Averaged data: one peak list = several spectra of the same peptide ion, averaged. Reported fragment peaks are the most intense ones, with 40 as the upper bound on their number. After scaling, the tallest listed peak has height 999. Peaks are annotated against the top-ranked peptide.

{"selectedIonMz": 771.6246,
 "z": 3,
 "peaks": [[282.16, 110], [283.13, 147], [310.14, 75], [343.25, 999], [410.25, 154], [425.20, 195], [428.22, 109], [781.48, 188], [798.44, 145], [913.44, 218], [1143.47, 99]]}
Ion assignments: 343.25 [y3] | 428.22 [b5] | 798.44 [y8-H3PO4] | 913.44 [y9-H3PO4] | 1143.47 [y11-H3PO4] | 310.14 [b4-NH3] | 410.25 [b5-H2O]
Likeliest peptide: IAAATGAAYS(ph)DDDDS(ph)DEAAAPR
Confidence: 0.25
Other contenders: IAAATGAAY(ph)SDDDDS(ph)DEAAAPR, probability 0.15; IAAAT(ph)GAAYSDDDDS(ph)DEAAAPR, probability 0.05

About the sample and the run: Sample source (organism): Zea mays. The data were collected using HCD fragmentation. The fragment scans are low resolution (about ±0.5 m/z).